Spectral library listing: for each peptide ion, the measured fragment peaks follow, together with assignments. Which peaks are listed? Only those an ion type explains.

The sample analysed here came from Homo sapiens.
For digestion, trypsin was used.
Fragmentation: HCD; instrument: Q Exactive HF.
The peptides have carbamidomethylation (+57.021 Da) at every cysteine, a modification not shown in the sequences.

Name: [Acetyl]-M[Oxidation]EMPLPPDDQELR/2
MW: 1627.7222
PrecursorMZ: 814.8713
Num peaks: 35
162.058 3 a1
175.119 7 y1
183.149 14 internal-PL-28
185.092 2 internal-PD-28
190.053 53 b1
211.145 6 internal-PL
213.087 1 internal-PD
233.095 2 internal-EM-28
255.097 8 b2-64
261.089 2 internal-EM
288.203 7 y2
319.096 88 b2
342.185 2 internal-MPL
386.135 1 b3-64
417.247 1 y3
422.142 3 a3
425.163 1 internal-PPDD
432.125 3 b3-18
436.709 3 y7^2+
450.136 28 b3
471.229 1 internal-EMPL
485.236 57 y8^2+
545.304 12 y4
547.187 7 b4
590.302 2 y10^2+
660.335 9 y5
682.266 3 internal-PPDDQE
775.354 5 y6
872.411 10 y7
951.447 3 y8-18
952.444 5 y8-17
969.464 100 y8
1082.546 4 y9
1162.572 2 y10-17
1179.602 73 y10
Conf.: 98%

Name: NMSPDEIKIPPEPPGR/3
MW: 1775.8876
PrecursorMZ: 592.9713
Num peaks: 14
175.119 12 y1
218.096 26 a2
229.065 14 b2-17
246.091 35 b2
333.123 11 b3
375.201 39 y7^2+
426.246 49 y4
652.343 23 y6
722.895 8 y13^2+
723.396 8 y13^2+ iso1
749.395 100 y7
766.412 13 y14^2+
862.479 15 y8
990.576 10 y9
Conf.: 99%